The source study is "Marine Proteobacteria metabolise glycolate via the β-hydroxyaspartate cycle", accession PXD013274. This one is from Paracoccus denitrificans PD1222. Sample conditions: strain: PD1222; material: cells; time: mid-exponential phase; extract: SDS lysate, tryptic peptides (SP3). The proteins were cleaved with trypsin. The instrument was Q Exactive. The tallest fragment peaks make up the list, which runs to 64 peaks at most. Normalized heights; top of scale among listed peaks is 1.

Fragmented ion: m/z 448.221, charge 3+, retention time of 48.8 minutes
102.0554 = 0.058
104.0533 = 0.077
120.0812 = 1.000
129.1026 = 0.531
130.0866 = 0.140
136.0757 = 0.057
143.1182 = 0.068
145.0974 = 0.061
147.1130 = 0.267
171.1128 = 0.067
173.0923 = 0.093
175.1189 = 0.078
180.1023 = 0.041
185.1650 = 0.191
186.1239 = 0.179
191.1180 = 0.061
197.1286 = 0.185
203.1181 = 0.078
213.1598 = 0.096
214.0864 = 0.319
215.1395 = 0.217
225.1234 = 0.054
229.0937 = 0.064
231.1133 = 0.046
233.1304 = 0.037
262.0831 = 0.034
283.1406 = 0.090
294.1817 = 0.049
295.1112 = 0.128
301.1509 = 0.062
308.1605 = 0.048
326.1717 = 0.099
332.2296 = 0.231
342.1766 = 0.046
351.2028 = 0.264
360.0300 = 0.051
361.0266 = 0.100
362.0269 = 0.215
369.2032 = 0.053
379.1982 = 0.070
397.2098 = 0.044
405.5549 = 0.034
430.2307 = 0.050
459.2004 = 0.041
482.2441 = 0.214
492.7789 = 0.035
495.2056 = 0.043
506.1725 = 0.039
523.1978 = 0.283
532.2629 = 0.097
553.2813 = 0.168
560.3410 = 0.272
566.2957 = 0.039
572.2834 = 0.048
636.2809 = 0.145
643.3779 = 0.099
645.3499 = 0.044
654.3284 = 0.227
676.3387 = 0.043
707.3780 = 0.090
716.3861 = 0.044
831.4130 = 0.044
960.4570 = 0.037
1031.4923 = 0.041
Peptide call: FM[+15.9949]NNLM[+15.9949]IDGKK
Certainty: 0.99
Runners-up: n/a
Modified residues: oxidation on M2 and oxidation on M6
Elemental formula: C57H95N15O18S2
Intensity explained: 46%
Measured neutral mass: 1341.641 Da
Labelled peaks:
102.0554 = 0.058 unknown
104.0533 = 0.077 immonium M
120.0812 = 1.000 immonium F
129.1026 = 0.531 y1-H2O
130.0866 = 0.140 y1-NH3
136.0757 = 0.057 unknown
143.1182 = 0.068 unknown
145.0974 = 0.061 unknown
147.1130 = 0.267 y1
171.1128 = 0.067 unknown
173.0923 = 0.093 unknown
175.1189 = 0.078 unknown
180.1023 = 0.041 unknown
185.1650 = 0.191 unknown
186.1239 = 0.179 unknown
191.1180 = 0.061 unknown
197.1286 = 0.185 unknown
203.1181 = 0.078 unknown
213.1598 = 0.096 unknown
214.0864 = 0.319 unknown
215.1395 = 0.217 unknown
225.1234 = 0.054 unknown
229.0937 = 0.064 unknown
231.1133 = 0.046 b2-CH4SO
233.1304 = 0.037 unknown
262.0831 = 0.034 unknown
283.1406 = 0.090 unknown
294.1817 = 0.049 unknown
295.1112 = 0.128 b2
301.1509 = 0.062 int DGK
308.1605 = 0.048 unknown
326.1717 = 0.099 unknown
332.2296 = 0.231 y3
342.1766 = 0.046 int NNL
351.2028 = 0.264 unknown
360.0300 = 0.051 unknown
361.0266 = 0.100 unknown
362.0269 = 0.215 unknown
369.2032 = 0.053 unknown
379.1982 = 0.070 unknown
397.2098 = 0.044 unknown
405.5549 = 0.034 unknown
430.2307 = 0.050 y4-NH3
459.2004 = 0.041 b4-CH4SO
482.2441 = 0.214 unknown
492.7789 = 0.035 unknown
495.2056 = 0.043 a4
506.1725 = 0.039 b4-NH3
523.1978 = 0.283 b4
532.2629 = 0.097 unknown
553.2813 = 0.168 unknown
560.3410 = 0.272 y5
566.2957 = 0.039 unknown
572.2834 = 0.048 b5-CH4SO
636.2809 = 0.145 b5
643.3779 = 0.099 y6-CH4SO
645.3499 = 0.044 unknown
654.3284 = 0.227 unknown
676.3387 = 0.043 unknown
707.3780 = 0.090 y6
716.3861 = 0.044 unknown
831.4130 = 0.044 unknown
960.4570 = 0.037 unknown
1031.4923 = 0.041 unknown
Likely also present: VLVAEDALYGHR [z=3] - y1 at 175.1189, b2 at 213.1598, y4 at 532.2629, y5 at 645.3499, y6 at 716.3861, y7 at 831.4130, y8 at 960.4570, y9 at 1031.4923